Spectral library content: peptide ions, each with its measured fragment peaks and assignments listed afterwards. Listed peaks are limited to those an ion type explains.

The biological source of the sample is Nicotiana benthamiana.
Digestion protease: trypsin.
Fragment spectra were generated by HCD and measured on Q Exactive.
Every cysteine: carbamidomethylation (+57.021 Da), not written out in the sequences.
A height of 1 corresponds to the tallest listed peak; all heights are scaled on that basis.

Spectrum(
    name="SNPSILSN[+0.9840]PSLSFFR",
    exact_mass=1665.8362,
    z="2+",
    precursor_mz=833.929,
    msms=[(167.081,0.10,"int. PS-H2O"),(175.118,0.14,"y1"),(185.092,0.15,"int. PS"),(199.180,0.08,"int. IL-CO"),(201.123,0.20,"int. SI"),(202.082,0.17,"b2"),(212.103,0.07,"int. NP"),(227.176,0.07,"int. IL"),(280.165,0.16,"int. PSI-H2O"),(298.175,0.17,"int. PSI"),(368.157,0.15,"b4-H2O"),(481.243,0.11,"b5-H2O"),(595.313,0.06,"b6-NH3"),(613.322,0.12,"int. PSILSN[+0.9840]"),(724.392,0.08,"y13-H2O++"),(733.392,0.10,"y13++"),(853.456,1.00,"y7"),(968.488,0.16,"y8"),(1055.513,0.54,"y9"),(1168.600,0.38,"y10"),(1281.672,0.11,"y11"),(1368.716,0.11,"y12"),(1465.778,0.09,"y13")]
)
How sure: confident

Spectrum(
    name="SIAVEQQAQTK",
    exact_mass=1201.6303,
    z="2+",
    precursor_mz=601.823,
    msms=[(171.113,0.12,"int. AV"),(173.129,1.00,"a2"),(201.123,0.61,"b2"),(248.159,0.08,"y2"),(272.161,0.49,"b3"),(343.232,0.05,"a4"),(358.208,0.04,"y3-H2O"),(359.196,0.04,"y3-NH3"),(371.226,0.05,"b4"),(376.217,0.06,"y3"),(447.256,0.17,"y4"),(558.285,0.07,"y5-NH3"),(575.317,0.13,"y5"),(703.373,0.21,"y6"),(814.404,0.11,"y7-H2O"),(815.389,0.07,"y7-NH3"),(832.415,0.66,"y7"),(931.482,0.34,"y8"),(1002.521,0.61,"y9")]
)
How sure: confident